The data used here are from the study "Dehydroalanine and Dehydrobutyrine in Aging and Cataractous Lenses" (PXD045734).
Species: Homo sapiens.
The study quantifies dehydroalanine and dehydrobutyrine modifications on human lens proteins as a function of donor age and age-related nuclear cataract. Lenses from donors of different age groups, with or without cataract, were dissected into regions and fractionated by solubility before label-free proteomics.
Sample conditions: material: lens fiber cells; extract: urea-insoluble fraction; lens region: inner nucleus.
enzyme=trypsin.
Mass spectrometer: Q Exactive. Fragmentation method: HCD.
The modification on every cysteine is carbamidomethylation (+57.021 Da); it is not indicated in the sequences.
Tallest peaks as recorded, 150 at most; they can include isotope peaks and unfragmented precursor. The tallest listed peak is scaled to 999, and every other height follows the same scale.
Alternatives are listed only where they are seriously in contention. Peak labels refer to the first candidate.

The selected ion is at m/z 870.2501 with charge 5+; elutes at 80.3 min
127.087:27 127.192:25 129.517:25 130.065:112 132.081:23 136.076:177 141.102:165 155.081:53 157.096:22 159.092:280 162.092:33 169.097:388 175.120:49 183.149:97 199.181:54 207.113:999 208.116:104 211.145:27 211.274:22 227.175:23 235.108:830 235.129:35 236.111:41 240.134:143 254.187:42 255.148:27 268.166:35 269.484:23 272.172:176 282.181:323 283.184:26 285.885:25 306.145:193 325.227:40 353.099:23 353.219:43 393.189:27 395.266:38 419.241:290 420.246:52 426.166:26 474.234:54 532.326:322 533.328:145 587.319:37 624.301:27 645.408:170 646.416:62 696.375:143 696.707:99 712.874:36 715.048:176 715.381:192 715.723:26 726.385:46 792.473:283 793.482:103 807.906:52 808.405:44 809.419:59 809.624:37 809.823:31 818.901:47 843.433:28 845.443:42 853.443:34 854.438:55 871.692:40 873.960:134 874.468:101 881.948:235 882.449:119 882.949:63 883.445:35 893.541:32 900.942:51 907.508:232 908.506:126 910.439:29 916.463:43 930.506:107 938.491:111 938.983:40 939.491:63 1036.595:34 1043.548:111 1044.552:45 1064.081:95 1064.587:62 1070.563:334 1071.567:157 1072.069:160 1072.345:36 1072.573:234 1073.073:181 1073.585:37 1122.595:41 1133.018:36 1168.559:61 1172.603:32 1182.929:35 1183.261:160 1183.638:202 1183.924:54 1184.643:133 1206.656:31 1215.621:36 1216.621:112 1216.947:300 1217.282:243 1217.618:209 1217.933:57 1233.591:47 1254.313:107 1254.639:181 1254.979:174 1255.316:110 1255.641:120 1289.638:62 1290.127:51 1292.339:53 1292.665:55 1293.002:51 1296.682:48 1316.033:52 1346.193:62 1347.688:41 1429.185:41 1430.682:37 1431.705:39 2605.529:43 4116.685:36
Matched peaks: none made
Candidate: not identified
Neutral mass: 4346.214 Da